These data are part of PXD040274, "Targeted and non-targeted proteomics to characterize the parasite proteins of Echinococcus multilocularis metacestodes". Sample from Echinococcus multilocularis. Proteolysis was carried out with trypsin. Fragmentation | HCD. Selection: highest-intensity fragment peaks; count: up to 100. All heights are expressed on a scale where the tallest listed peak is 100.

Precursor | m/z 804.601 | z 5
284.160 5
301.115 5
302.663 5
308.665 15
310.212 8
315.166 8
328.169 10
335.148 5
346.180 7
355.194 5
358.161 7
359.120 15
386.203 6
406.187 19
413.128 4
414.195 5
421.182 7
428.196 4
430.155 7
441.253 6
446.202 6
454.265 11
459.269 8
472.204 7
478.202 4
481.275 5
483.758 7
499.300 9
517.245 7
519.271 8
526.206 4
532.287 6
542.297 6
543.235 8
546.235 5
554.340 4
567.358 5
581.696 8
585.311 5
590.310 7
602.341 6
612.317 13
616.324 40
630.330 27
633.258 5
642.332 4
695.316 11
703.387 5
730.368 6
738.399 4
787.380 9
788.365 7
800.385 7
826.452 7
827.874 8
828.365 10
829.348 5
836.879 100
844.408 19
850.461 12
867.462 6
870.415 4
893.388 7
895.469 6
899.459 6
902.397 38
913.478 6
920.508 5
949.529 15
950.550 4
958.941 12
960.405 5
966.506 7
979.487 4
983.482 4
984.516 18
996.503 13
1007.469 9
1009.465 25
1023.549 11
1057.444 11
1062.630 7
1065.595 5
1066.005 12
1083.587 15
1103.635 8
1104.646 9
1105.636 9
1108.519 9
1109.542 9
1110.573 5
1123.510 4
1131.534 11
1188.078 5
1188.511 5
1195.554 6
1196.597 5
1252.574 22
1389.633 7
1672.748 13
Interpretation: ALSGGLMPVSAVLANDEIM(ox)LTIMPGEHGSTYGGNPLAC(cam)R at M+3
Certainty: 85%
Next best: ALSGGLMPVSAVLAN(deam)DEIM(ox)LTIMPGEHGSTYGGNPLAC(cam)R at M+2, probability 5%
The 1 Da shift has two readings: isotope or deamidation.
Chemical formula: C171H279N47O56S4
Calculated mass: 4014.9312 Da
Matched intensity: 65%
Bond coverage: 23 of 38
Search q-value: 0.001
From protein: Ornithine aminotransferase (EmuJ_001032200, U6I0U1)
Order taken from the database: A1-G5, L6-M7, P8-V9, L13-M19, P24-E26, C38-R39
Marked peaks under the best match: y16²⁺ at 836.88 | y5 at 616.32 | y17²⁺ at 902.40 | b7 at 630.33 | y19²⁺ at 1009.47 | y12 at 1252.57 | y8 at 844.41 | y3 at 406.19 | b11 at 984.52 | b12 at 1083.59 | y5²⁺ at 308.67 | int. NDE at 359.12 | y16 at 1672.75 | b7-H2O at 612.32 | y20²⁺ at 1066.01 | y18²⁺ at 958.94 | y13²⁺ at 695.32 | int. PVSAV at 454.27 | int. MPV at 328.17 | y16-NH3²⁺ at 828.37 | y10 at 1108.52 | y7 at 787.38 | y9 at 1007.47 | y16-H2O²⁺ at 827.87 | int. LSGG at 315.17 | y4 at 519.27 | int. ANDE at 430.16 | int. NDEI at 472.20 | y13 at 1389.63 | b9 at 826.45 | int. DEI at 358.16 | parent-H2O⁵⁺ at 800.39 | int. PGEH at 421.18 | int. TIM at 346.18 | b11-H2O at 966.51 | y17-H2O²⁺ at 893.39 | b5 at 386.20 | b10-H2O at 895.47 | b10 at 913.48 | y11 at 1195.55 | int. LMPV at 441.25 | y6 at 730.37 | int. AND at 301.12 | y8-NH3²⁺ at 414.20 | y2 at 335.15 | b6-H2O at 481.28 | int. PVS at 284.16 | int. PGEHG at 478.20